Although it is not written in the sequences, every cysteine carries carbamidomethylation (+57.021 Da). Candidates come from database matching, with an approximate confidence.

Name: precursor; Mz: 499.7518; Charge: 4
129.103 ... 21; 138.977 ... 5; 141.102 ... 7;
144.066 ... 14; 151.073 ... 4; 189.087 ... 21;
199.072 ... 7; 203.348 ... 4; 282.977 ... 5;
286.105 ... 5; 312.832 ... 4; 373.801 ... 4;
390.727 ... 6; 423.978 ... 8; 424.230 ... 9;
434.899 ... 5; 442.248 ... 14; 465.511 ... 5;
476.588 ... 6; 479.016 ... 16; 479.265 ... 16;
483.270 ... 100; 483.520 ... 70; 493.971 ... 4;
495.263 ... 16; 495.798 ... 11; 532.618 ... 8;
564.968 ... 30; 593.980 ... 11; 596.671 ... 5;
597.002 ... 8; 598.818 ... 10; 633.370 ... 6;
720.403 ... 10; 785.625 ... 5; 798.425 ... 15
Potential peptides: {"DTSPAEAKSSSSKSTGATRK": "probable"}
Calculated mass: 1994.9869 Da; Error: -4.4 ppm; Backbone bonds with an ion: 7 of 19; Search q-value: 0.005; Source protein: Uncharacterized protein LOC113498036 isoform X1 (LOC113498036, A0A7E5VZE1); Position in protein: 55-74; Precursor neutral mass: 1994.978 Da
What each peak is:
129.103 → y1-H2O
189.087 → a2
199.072 → b2-H2O
286.105 → b3-H2O
423.978 → y17^4+
424.230 → y17^4+ M+1
442.248 → y13^3+
532.618 → y16^3+
564.968 → y17^3+
593.980 → y18^3+
598.818 → y12^2+
633.370 → y6
720.403 → y7
798.425 → y16^2+

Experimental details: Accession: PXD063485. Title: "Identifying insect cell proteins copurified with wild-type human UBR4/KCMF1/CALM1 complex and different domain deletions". Sample species: Trichoplusia ni. Sample details: strain: High Five cells; material: purified recombinant human UBR4/KCMF1/CALM1 complex with copurified insect proteins; extract: HisTrap affinity and size-exclusion purification. Proteins were digested with Asp-N. How were the spectra acquired? On Orbitrap Exploris 480, using HCD.